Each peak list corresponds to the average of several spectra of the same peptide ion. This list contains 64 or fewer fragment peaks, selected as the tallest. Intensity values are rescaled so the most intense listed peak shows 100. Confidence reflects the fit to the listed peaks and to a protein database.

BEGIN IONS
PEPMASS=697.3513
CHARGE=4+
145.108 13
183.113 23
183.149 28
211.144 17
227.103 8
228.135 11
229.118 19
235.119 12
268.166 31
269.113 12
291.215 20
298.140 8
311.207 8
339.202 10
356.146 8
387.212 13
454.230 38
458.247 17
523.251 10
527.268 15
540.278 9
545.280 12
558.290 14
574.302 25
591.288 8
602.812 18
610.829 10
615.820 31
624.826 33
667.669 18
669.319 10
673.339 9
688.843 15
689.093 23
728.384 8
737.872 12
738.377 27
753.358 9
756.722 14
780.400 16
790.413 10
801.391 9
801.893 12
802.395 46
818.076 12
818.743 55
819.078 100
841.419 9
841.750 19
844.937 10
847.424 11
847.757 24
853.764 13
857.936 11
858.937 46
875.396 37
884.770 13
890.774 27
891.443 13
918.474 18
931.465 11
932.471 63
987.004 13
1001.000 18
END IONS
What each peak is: b3 387.21 | b4 458.25 | b5 545.28 | b6 673.34 | b8 875.40 | b9++ 574.30 | b10++ 624.83 | b12++ 737.87 | b13++ 802.40 | b14++ 858.94 | b15++ 932.47 | b16++ 1001.00 | b16+++ 667.67 | b19+++ 756.72 | b20+++ 780.40 | b21+++ 818.74 | b22+++ 847.76 | y2-H2O 228.14 | y2-NH3 229.12 | b5-H2O 527.27 | b10-H2O++ 615.82 | int(PL-CO) 183.15 | int(PL) 211.14 | int(PE) 227.10 | int(HP) 235.12 | int(PLG) 268.17 | int(PLGA) 339.20 | int(PEE) 356.15 | int(PLGAD) 454.23 | int(PEELFH) 753.36 | cleaved tag 145.11 | b21+++ M+1 819.08
Best candidate: [+144.1021]-QGGASQSDK[+144.1021]TPEELFHPLGADSQV
Est. probability: 99%
Close rivals: none found
Modified residues: an iTRAQ 4-plex tag on the N-terminus and an iTRAQ 4-plex tag on K9
Calculated monoisotopic mass: 2785.3762 Da
Cleavages seen: 16 of 23
Residues the ladder does not order: Q1-G3, S7-D8, P11-E12, P17-G19, Q23-V24

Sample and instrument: Species of origin: Plasmodium falciparum. Fragmentation by HCD.